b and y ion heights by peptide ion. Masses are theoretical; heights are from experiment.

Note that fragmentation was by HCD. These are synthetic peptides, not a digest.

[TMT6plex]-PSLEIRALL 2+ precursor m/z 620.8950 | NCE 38
[132.102 7] [y1]
[245.186 12] [y2]
[327.223 2] [b1]
[414.255 16] [b2]
[463.287 59] [b6++]
[472.324 17] [y4]
[498.806 21] [b7++]
[527.339 23] [b3]
[555.348 24] [b8++]
[585.408 74] [y5]
[656.382 100] [b4]
[714.451 7] [y6]
[769.466 16] [b5]
[827.535 6] [y7]
[914.567 9] [y8]
[925.567 1] [b6]

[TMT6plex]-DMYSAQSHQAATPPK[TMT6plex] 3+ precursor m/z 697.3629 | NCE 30
[285.694 8] [y3++]
[345.197 3] [b1]
[376.276 25] [y1]
[473.328 17] [y2]
[476.238 1] [b2]
[539.814 6] [y8++]
[570.381 100] [y3]
[575.263 20] [b8++]
[639.301 77] [b3]
[671.429 30] [y4]
[674.811 59] [b10++]
[710.330 47] [b11++]
[726.333 3] [b4]
[742.466 17] [y5]
[760.854 24] [b12++]
[797.370 4] [b5]
[809.380 1] [b13++]
[813.503 22] [y6]
[873.446 1] [y14++]
[925.429 9] [b6]
[941.562 6] [y7]
[1012.461 13] [b7]
[1149.520 4] [b8]

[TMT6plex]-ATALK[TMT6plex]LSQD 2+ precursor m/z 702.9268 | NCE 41
[134.045 1] [y1]
[262.103 3] [y2]
[301.207 55] [b1]
[349.135 2] [y3]
[402.255 53] [b2]
[462.219 1] [y4]
[472.321 74] [b5++]
[473.292 100] [b3]
[528.863 34] [b6++]
[572.379 29] [b7++]
[586.376 85] [b4]
[636.408 16] [b8++]
[819.477 28] [y5]
[932.561 16] [y6]
[943.634 7] [b5]
[1003.599 18] [y7]
[1056.718 1] [b6]
[1104.646 19] [y8]

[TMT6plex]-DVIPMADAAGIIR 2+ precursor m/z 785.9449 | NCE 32
[175.119 4] [y1]
[345.197 12] [b1]
[444.266 8] [b2]
[529.346 2] [y5]
[557.350 12] [b3]
[600.383 8] [y6]
[654.402 2] [b4]
[786.447 100] [y8]
[971.507 4] [b7]
[1014.540 14] [y10]
[1127.624 3] [y11]
[1226.693 3] [y12]

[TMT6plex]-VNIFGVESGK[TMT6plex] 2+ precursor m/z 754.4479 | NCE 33
[329.239 70] [b1]
[376.276 40] [y1]
[433.297 33] [y2]
[443.282 94] [b2]
[520.329 54] [y3]
[556.366 80] [b3]
[649.372 54] [y4]
[703.434 53] [b4]
[748.440 12] [y5]
[760.456 31] [b5]
[805.462 86] [y6]
[859.524 40] [b6]
[952.530 100] [y7]
[988.567 34] [b7]
[1065.614 15] [y8]
[1179.657 67] [y9]